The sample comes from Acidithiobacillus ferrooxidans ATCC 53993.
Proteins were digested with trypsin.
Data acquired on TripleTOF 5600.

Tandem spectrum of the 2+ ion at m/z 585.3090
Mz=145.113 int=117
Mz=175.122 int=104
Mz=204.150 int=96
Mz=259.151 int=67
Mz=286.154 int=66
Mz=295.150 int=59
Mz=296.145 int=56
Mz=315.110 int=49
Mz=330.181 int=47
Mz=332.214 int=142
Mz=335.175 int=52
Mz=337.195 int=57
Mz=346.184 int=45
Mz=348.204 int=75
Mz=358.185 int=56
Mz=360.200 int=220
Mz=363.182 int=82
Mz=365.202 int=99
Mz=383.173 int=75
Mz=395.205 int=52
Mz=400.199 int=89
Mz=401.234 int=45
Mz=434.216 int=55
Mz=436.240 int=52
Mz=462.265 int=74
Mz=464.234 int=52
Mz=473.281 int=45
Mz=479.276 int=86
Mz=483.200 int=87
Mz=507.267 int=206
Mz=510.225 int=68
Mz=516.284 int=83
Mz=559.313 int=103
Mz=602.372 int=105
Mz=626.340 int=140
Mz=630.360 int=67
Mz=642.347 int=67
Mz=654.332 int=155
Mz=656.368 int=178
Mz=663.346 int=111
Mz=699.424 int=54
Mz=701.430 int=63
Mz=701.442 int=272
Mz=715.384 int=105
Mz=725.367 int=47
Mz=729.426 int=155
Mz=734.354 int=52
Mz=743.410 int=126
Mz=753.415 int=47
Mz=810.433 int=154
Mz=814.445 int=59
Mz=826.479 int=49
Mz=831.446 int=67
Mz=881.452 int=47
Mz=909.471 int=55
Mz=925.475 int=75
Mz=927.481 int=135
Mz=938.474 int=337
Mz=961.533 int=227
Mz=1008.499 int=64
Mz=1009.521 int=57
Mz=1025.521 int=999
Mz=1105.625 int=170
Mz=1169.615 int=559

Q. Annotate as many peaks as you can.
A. {"175.122": "y1", "204.150": "a1", "286.154": "y2-17", "360.200": "b3", "400.199": "y3-17", "507.267": "b4", "516.284": "y4", "626.340": "a5", "654.332": "b5", "663.346": "y5", "753.415": "b6", "810.433": "y6", "881.452": "y7", "938.474": "y8", "1169.615": "parent"}

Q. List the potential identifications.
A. (itraq4)-SGAFFVNQR 0.99

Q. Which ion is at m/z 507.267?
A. The identity of the m/z 507.267 peak is b4: the first 4 residues (SGAF), charge 1+.

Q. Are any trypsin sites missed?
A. None.